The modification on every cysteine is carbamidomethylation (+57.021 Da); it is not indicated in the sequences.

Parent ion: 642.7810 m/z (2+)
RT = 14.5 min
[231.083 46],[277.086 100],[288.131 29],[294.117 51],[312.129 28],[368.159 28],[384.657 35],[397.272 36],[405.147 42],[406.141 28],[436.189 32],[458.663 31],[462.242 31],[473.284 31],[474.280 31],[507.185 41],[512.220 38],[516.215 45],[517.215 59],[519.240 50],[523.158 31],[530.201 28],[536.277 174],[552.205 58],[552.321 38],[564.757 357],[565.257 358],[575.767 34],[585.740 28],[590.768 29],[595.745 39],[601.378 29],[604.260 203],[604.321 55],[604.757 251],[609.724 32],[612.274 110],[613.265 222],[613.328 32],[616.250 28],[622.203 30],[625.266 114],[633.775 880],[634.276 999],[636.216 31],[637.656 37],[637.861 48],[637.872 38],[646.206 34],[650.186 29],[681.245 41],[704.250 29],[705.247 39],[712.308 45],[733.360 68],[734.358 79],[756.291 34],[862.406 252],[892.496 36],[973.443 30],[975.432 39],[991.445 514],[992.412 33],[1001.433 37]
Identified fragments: b2 = 294.12, b3-18 = 405.15, b3-17 = 406.14, y4 = 473.28, b4 = 552.21, y9(2+) = 564.76, y9(2+) 13C = 565.26, y5 = 604.32, precursor-18(2+) = 633.78, precursor-17(2+) = 634.28, b5 = 681.25, y6 = 733.36, y7 = 862.41, y8-18 = 973.44, y8 = 991.45
Sequence: (ac)-NHEEEMNALR
Assignment confidence: weak, 50%
Runners-up: n/a

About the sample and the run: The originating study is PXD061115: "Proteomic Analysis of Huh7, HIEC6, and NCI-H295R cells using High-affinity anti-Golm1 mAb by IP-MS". This sample is of Homo sapiens origin. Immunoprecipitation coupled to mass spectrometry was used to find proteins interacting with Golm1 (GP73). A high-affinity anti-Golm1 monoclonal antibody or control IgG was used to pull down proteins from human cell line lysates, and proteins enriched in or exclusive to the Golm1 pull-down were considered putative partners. Conditions of this sample: strain: HIEC-6; treatment: anti-Golm1 (GP73) antibody pull-down; extract: immunoprecipitation. The protein sample was treated with trypsin for digestion. Instrument of acquisition: Bruker Daltonics timsTOF series.